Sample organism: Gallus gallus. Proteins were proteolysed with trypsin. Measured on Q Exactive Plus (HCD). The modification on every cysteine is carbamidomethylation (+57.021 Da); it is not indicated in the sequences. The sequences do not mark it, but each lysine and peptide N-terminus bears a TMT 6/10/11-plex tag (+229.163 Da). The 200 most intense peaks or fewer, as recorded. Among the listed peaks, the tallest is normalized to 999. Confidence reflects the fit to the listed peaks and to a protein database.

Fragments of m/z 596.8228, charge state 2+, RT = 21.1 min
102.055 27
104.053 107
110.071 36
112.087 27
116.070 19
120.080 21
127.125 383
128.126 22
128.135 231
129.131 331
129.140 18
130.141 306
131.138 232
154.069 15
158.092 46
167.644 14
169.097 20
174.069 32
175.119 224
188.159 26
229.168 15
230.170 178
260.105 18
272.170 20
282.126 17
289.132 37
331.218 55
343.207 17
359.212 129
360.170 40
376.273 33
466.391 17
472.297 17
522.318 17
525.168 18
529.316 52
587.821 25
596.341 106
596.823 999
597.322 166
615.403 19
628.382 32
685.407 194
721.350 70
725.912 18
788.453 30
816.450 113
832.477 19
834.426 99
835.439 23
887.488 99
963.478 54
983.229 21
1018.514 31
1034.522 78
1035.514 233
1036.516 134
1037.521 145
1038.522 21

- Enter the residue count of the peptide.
  9 residues long.

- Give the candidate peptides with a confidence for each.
    ELGVGMAMR (confident, 99%)

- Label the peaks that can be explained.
  102.06 is imm E; 104.05 is imm M; 112.09 is imm R-17; 127.13 is reporter; 128.13 is reporter; 128.14 is reporter; 129.13 is reporter; 129.14 is reporter; 130.14 is reporter; 131.14 is reporter; 158.09 is y1-17; 175.12 is y1; 230.17 is cleaved tag; 260.11 is int. GMA; 289.13 is y2-17; 331.22 is a1; 359.21 is b1; 360.17 is y3-17; 472.30 is b2; 529.32 is b3; 587.82 is parent-18^2+; 596.82 is parent^2+; 597.32 is parent^2+ isotope; 628.38 is b4; 685.41 is b5; 721.35 is y7; 788.45 is a6; 816.45 is b6; 834.43 is y8; 887.49 is b7; 1018.51 is b8

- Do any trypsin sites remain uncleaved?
  No site was missed.

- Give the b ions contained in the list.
  b1, b2, b3, b4, b5, b6, b7 and b8.

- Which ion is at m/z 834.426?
  At m/z 834.426: y8, corresponding to the last 8 residues (LGVGMAMR), charge 1+.

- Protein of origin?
  Fatty acid binding protein 5 (FABP5, A0A1D5PPQ2), residues 181 to 189.